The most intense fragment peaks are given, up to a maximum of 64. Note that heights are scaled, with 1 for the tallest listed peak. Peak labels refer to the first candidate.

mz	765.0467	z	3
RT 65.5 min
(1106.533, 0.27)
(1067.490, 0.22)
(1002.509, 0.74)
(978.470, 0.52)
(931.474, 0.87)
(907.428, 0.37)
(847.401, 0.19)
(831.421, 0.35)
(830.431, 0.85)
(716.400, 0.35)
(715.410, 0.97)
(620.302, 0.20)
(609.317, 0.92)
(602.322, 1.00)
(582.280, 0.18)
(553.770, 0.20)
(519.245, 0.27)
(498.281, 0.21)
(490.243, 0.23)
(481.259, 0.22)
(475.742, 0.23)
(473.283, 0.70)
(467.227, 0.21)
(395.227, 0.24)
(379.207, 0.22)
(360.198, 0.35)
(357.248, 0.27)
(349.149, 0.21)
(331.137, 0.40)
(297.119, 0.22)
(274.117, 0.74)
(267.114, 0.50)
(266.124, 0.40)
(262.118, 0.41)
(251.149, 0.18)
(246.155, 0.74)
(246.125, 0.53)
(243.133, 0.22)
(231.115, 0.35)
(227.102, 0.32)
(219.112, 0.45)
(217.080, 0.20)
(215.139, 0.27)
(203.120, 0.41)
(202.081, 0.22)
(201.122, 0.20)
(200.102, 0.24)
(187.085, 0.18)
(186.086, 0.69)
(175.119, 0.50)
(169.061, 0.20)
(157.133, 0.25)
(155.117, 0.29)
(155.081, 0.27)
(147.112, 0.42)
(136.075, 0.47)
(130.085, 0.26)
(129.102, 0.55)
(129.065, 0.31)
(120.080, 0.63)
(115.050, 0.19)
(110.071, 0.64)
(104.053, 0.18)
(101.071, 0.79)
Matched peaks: 175.119 (y1+ +R) | 246.155 (y2+ +A) | 360.198 (y3+ +N) | 473.283 (y4+ +I) | 602.322 (y5+ +E) | 715.410 (y6+ +I) | 830.431 (y7+ +D) | 931.474 (y8+ +T) | 1002.509 (y9+ +A) | 231.115 (b2+ +VM) | 481.259 (b4+ +IH) | 609.317 (b5+ +Q) | 907.428 (b9+) | 978.470 (b10+ +A) | 1106.533 (b11+ +Q) | 553.770 (b11++) | 582.280 (b12++ +G) | 203.120 (a2+) | 115.050 (internal-GG) | 129.065 (internal-GA) | 186.086 (internal-QG) | 200.102 (internal-AQ) | 202.081 (internal-SGG) | 215.139 (internal-IE-CO) | 217.080 (internal-TD) | 243.133 (internal-IE) | 251.149 (internal-IH) | 266.124 (internal-HQ) | 379.207 (internal-IHQ) | 101.071 (imm. Q) | 104.053 (imm. M) | 110.071 (imm. H)
Possible peptides:
- VMIHQPSGGAQGQATDIEINAR: very high
Modified residues: none
Chemical formula: C95H157N31O33S
Error: -4.3 ppm
Cleavages seen: 16 of 21
Precursor neutral mass: 2292.118 Da
Order taken from the database: V1-M2, I3-H4, P6-G9

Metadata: Proteins were digested with trypsin. Instrument = Q Exactive; fragmentation = HCD.